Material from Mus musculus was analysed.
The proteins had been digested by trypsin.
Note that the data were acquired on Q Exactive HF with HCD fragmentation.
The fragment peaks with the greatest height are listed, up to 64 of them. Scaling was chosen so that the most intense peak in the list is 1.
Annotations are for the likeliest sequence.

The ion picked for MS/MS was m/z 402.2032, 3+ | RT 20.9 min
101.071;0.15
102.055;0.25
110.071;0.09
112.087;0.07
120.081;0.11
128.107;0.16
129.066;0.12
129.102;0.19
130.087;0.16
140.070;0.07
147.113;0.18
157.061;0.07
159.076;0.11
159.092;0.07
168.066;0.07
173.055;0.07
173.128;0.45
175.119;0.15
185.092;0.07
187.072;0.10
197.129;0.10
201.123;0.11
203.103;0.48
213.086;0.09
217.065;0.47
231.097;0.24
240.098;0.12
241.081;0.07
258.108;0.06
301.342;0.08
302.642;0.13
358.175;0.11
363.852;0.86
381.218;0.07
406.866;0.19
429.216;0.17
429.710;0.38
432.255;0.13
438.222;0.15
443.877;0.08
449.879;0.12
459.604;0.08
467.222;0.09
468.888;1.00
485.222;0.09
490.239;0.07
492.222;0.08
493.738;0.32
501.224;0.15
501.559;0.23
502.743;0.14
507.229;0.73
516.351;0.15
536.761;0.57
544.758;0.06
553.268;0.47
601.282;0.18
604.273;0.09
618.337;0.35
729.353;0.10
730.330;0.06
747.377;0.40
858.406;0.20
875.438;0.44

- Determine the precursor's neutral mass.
  It comes to 1203.588 Da, via (m/z − 1.00728) × 3.

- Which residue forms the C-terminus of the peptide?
  K (lysine).

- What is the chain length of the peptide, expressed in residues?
  Length: 9 residues.

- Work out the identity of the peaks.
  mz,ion
101.071,imm Q
102.055,imm E
112.087,imm R-17
129.102,y1-18
130.087,y1-17
147.113,y1
159.092,imm W
173.128,a2
201.123,b2
429.216,y6-18^2
429.710,y6-17^2
432.255,y3
438.222,y6^2
493.738,y7-18^2
502.743,y7^2
544.758,y8-17^2
553.268,y8^2
618.337,y4
747.377,y5
858.406,y6-17
875.438,y6

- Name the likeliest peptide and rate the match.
  VTEQEWREK
Confidence in the match: 99%

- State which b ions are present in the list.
  b2.